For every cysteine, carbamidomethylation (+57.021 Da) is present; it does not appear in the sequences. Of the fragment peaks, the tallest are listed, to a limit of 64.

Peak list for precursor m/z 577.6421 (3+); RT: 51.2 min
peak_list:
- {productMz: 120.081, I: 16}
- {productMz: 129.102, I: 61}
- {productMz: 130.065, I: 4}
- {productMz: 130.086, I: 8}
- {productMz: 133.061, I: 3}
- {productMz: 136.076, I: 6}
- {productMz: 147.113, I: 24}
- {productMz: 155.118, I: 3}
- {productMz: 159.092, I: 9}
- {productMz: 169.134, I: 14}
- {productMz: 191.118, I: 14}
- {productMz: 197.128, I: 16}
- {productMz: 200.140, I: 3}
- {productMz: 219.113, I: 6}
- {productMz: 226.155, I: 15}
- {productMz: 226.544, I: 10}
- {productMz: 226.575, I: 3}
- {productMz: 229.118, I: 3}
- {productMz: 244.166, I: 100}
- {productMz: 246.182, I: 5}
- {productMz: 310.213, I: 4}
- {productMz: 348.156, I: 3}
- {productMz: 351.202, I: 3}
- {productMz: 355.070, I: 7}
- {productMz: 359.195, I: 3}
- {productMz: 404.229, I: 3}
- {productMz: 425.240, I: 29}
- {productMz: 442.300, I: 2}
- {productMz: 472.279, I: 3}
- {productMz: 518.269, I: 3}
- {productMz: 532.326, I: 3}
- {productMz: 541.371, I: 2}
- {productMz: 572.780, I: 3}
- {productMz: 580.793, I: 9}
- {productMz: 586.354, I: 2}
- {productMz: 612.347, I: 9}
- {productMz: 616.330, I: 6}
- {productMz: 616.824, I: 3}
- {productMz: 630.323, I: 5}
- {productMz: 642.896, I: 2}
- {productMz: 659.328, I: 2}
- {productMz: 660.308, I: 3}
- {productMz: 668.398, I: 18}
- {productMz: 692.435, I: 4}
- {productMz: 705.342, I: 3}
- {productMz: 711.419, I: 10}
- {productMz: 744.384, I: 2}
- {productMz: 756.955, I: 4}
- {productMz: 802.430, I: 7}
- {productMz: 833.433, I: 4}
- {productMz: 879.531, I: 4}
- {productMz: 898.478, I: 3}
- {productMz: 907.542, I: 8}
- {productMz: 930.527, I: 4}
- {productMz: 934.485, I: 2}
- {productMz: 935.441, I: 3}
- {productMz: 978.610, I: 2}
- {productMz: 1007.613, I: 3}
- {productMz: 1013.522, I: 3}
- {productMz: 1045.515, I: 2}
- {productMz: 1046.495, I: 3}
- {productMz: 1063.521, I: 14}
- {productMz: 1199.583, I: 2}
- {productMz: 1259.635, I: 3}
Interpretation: KAGFKWDTEPVIDPK
Estimated confidence: 99%
PTMs: none
Theoretical neutral mass: 1729.9039 Da
Bonds covered: 12 of 14
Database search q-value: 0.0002
From protein: ABC transporter substrate-binding protein (CBS1_04840, A0ABX5QRL8)
Position in protein: 401-415
Observed mass: 1729.904 Da
Assigned peaks:
y1 147.113
y2 244.166
y3 359.195
y4 472.279
y6 668.398
y8 898.478
y9 1013.522
y10 1199.583
b2 200.140
b4 404.229
b5 532.326
b7 833.433
b8 934.485
b9 1063.521
b10++ 580.793
b11 1259.635
b11++ 630.323
b13++ 744.384
y1-H2O 129.102
y1-NH3 130.086
y2-H2O 226.155
b3-H2O++ 120.081
b9-H2O 1045.515
b9-NH3 1046.495
internal PV-CO 169.134
internal PV 197.128
internal ID 229.118
internal PVI 310.213
internal PVID 425.240
imm(W) 159.092

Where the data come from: The sample derives from Fervidobacterium changbaicum. Recorded for this sample: strain: CBS-1; genome: CP026721. Proteins were digested with trypsin. Which instrument? Orbitrap Exploris 480.